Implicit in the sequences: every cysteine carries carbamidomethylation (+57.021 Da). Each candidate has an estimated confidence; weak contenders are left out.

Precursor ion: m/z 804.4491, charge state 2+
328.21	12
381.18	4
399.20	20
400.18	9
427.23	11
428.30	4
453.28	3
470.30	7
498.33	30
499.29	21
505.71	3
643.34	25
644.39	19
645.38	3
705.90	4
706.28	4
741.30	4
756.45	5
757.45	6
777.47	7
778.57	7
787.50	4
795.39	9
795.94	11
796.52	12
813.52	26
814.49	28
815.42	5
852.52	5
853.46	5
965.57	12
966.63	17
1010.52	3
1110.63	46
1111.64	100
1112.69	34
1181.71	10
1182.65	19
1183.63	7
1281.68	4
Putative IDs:
1. VVEVAPSIGLPEELR (prob. 90%)
Formula: C72H122N18O23
Matched intensity: 39%
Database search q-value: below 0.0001
Observed mass: 1606.884 Da
Fragment ions: y5 643.34, y6 756.45, y7 813.52, y10 1110.63, y11 1181.71, b3 328.21, b4 427.23, b5 498.33, b9 852.52, b10 965.57, b8-H2O 777.47, a5 470.30, a4 or y3-H2O 399.20, b4 iso1 428.30

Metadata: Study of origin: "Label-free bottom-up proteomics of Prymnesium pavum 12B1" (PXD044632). Material from Prymnesium parvum was analysed. Sample details: strain: 12B1; material: lyophilized cell pellet; extract: tryptic peptides (urea/SDS lysate). Digestion was done with trypsin. Instrument = Orbitrap Fusion; fragmentation = CID. The fragment scans are low resolution (about ±0.5 m/z).